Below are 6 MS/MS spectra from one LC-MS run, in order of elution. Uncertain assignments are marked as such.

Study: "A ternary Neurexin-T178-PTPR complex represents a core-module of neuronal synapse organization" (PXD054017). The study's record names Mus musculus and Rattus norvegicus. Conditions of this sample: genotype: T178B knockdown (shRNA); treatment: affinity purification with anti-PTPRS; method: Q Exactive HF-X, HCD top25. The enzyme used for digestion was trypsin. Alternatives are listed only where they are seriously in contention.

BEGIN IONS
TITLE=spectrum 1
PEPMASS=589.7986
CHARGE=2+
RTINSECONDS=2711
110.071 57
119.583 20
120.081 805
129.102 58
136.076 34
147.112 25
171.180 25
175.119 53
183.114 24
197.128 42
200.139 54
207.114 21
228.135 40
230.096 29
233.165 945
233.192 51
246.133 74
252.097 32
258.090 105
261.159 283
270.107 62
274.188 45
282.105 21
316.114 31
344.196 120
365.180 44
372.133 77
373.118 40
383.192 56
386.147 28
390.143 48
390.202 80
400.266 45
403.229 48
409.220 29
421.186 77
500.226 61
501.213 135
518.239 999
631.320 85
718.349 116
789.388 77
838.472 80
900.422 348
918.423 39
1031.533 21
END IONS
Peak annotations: y1 at 147.112 | y2 at 261.159 | y3 at 421.186 | y4 at 518.239 | y5 at 631.320 | y6 at 718.349 | y7 at 789.388 | b3 at 390.202 | b8 at 918.423 | y1-H2O at 129.102 | y4-H2O at 500.226 | y4-NH3 at 501.213 | b8-H2O at 900.422 | int PC[+57.0215]-CO at 230.096 | int PC[+57.0215] at 258.090 | int PC[+57.0215]N at 372.133 | F immonium at 120.081
Potential peptides:
  [+27.9949]-FITASLPC[+57.0215]NK [60%]
  FIT[+27.9949]ASLPC[+57.0215]NK [30%]

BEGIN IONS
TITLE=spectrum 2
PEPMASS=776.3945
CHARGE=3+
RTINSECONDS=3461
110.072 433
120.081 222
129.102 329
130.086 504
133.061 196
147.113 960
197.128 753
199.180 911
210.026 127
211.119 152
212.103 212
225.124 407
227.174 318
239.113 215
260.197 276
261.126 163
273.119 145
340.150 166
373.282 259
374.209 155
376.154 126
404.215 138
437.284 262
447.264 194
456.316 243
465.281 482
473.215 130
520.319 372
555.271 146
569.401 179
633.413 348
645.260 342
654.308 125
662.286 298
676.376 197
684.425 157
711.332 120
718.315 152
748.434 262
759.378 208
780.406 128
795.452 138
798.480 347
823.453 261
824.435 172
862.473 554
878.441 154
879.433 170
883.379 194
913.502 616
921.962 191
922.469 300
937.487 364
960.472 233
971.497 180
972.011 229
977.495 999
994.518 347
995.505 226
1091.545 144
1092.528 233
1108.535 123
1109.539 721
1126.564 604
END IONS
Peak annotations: y1 at 147.113 | y2 at 260.197 | y3 at 373.282 | y4 at 520.319 | y6 at 748.434 | y7 at 862.473 | y8 at 977.495 | b2 at 227.174 | b4 at 465.281 | b6 at 676.376 | b7 at 823.453 | b8 at 937.487 | b9 at 994.518 | b10 at 1108.535 | y1-H2O at 129.102 | y1-NH3 at 130.086 | y4-CH4SO at 456.316 | y5-CH4SO at 569.401 | y6-CH4SO at 684.425 | y8-CH4SO at 913.502 | y8-NH3 at 960.472 | b4-H2O at 447.264 | b10-NH3 at 1091.545 | a2 at 199.180 | a4 at 437.284 | a7 at 795.452 | int TH-CO at 211.119 | int PN at 212.103 | int TH at 239.113 | int IM[+15.9949] at 261.126 | int IM[+15.9949]L at 374.209 | int DIM[+15.9949] at 376.154 | int PNFN at 473.215 | H immonium at 110.072 | F immonium at 120.081
Potential peptides:
  IITHPNFNGNT[+27.9949]LDNDIM[+15.9949]LIK [85%]

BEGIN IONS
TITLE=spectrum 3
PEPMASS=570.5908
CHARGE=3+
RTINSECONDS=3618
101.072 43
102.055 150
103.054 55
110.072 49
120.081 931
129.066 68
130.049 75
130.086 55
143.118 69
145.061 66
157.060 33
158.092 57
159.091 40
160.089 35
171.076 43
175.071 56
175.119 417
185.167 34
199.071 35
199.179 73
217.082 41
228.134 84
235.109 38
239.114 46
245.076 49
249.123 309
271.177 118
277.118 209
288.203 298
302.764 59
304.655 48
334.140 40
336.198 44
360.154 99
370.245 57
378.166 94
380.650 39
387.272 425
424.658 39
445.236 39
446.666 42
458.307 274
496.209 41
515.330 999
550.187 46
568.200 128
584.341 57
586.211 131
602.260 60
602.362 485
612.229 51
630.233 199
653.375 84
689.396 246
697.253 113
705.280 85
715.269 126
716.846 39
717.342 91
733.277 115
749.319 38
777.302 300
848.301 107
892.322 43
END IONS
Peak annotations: y1 at 175.119 | y2 at 288.203 | y3 at 387.272 | y4 at 458.307 | y5 at 515.330 | y6 at 602.362 | y7 at 689.396 | b2 at 277.118 | b3 at 378.166 | b5 at 630.233 | b6 at 777.302 | b7 at 892.322 | y1-NH3 at 158.092 | y2-NH3 at 271.177 | y3-NH3 at 370.245 | y7-H2O^2 at 336.198 | b3-H2O at 360.154 | b5-H2O at 612.229 | a2 at 249.123 | int GA-CO at 101.072 | int GA at 129.066 | int SG at 145.061 | int SS-H2O at 157.060 | int SS at 175.071 | int ES-H2O at 199.071 | int ES at 217.082 | int GAV at 228.134 | int DE at 245.076 | E immonium at 102.055 | F immonium at 120.081
Potential peptides:
  FETIDFDESSGAVLR with an aluminium ion in place of three protons (+23.958 Da) (unlocalised) [90%]

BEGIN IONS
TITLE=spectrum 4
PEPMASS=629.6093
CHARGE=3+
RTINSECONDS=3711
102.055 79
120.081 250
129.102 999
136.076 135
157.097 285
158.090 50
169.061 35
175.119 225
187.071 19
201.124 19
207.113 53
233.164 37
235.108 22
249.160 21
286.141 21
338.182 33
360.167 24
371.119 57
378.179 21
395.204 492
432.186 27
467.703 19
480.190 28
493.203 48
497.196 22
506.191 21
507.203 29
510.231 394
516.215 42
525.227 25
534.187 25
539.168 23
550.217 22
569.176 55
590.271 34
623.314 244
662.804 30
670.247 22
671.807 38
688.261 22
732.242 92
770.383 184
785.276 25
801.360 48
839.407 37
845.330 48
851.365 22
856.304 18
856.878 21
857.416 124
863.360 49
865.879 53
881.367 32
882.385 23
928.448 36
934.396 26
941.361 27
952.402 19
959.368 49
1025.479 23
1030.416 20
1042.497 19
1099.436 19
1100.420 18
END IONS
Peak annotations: y1 at 175.119 | y2 at 338.182 | y3 at 395.204 | y4 at 510.231 | y5 at 623.314 | y6 at 770.383 | y7 at 857.416 | y8 at 928.448 | y9 at 1042.497 | b2 at 157.097 | b3 at 286.141 | b6 at 569.176 | b7 at 732.242 | b8 at 845.330 | b9 at 959.368 | y1-NH3 at 158.090 | y3-NH3 at 378.179 | y4-NH3 at 493.203 | y7-H2O at 839.407 | b9-H2O at 941.361 | b11-H2O at 1099.436 | b11-NH3 at 1100.420 | a2 at 129.102 | int EG-H2O at 169.061 | int EG at 187.071 | int SF-CO at 207.113 | int SF at 235.108 | E immonium at 102.055 | F immonium at 120.081 | Y immonium at 136.076
Potential peptides:
  GVEGSDYINASFIDGYR and an aluminium ion in place of three protons (+23.958 Da), position not fixed by the fragments [45%]
  GVEGSDYINASFLDGYR with an aluminium ion in place of three protons (+23.958 Da); the site is not settled [45%]

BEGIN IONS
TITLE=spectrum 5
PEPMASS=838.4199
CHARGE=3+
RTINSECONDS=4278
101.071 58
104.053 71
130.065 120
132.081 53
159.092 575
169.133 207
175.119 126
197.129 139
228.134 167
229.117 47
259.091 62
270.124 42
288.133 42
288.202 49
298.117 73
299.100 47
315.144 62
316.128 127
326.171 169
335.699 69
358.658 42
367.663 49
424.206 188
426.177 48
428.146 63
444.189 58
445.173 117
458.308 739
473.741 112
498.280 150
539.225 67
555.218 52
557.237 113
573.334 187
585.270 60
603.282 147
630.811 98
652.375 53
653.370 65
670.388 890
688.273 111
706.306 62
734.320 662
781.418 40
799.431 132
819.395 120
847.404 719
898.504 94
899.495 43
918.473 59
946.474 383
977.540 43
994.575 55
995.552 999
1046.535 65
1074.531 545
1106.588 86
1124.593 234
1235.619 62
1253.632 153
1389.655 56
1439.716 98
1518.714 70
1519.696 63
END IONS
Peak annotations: none
Potential peptides: no confident match

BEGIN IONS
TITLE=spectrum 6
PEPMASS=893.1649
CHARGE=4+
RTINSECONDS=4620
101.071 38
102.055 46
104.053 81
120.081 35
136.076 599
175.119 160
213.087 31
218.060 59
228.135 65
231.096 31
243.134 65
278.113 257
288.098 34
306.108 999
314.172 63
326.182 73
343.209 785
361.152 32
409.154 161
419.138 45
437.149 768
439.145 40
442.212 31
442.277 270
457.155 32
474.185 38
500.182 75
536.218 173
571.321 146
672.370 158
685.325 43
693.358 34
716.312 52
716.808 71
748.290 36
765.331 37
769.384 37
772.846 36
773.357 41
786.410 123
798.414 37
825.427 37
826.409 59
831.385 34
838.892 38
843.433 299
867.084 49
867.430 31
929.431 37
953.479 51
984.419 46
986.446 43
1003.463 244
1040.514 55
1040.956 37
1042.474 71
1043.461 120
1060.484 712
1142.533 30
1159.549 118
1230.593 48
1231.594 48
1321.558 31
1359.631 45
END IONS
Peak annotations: y1 at 175.119 | y3 at 343.209 | y4 at 442.277 | y5 at 571.321 | y6 at 672.370 | y7 at 786.410 | y8 at 843.433 | y9 at 1003.463 | y10 at 1060.484 | y11 at 1159.549 | y12 at 1230.593 | y13 at 1359.631 | b2 at 306.108 | b3 at 437.149 | b4 at 536.218 | b6 at 765.331 | y3-NH3 at 326.182 | y7-NH3 at 769.384 | y8-H2O at 825.427 | y8-NH3 at 826.409 | y9-NH3 at 986.446 | y10-H2O at 1042.474 | y10-NH3 at 1043.461 | y11-NH3 at 1142.533 | b2-H2O at 288.098 | b3-H2O at 419.138 | b17-NH3^2 at 1040.956 | a2 at 278.113 | a3 at 409.154 | int TE-H2O at 213.087 | int GC[+57.0215] at 218.060 | int VQ at 228.135 | int TE at 231.096 | int LE at 243.134 | int EAL at 314.172 | int QTED at 474.185 | Q immonium at 101.071 | E immonium at 102.055 | M immonium at 104.053 | F immonium at 120.081 | Y immonium at 136.076 | y12 M+1 at 1231.594
Potential peptides:
  [+27.9949]-NYMVQTEDQYSFIHEALLEAVGC[+57.0215]GNTEVPAR [90%]